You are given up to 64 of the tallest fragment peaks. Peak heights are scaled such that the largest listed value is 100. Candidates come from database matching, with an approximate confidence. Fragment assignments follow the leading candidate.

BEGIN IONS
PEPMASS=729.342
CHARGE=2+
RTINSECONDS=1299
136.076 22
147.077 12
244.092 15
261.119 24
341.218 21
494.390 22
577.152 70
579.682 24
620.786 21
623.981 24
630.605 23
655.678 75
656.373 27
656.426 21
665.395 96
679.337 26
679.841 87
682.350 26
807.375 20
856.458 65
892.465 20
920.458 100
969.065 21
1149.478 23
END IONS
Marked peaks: 920.458: b8, 856.458: b8-CH4SO, 261.119: y2, 136.076: imm(Y), 892.465: a8, 807.375: b7, 244.092: y2-NH3, 147.077: y1
Top candidate: KVM(ox)DM(ox)LGIYNNQ
Posterior probability: 0.90
Calculated monoisotopic mass: 1456.6690 Da
Bond coverage: 4 of 11
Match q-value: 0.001
Taxon: Spironucleus salmonicida
Precursor neutral mass: 1456.669 Da
Order not shown by the fragments: K1-G7, Y9-N10

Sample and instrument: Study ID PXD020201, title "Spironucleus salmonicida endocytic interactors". The analysed material came from Spironucleus salmonicida. Experimental condition: extract: native anti-HA co-immunoprecipitation eluate. Digest: trypsin. Instrument for these spectra: Orbitrap Fusion Lumos.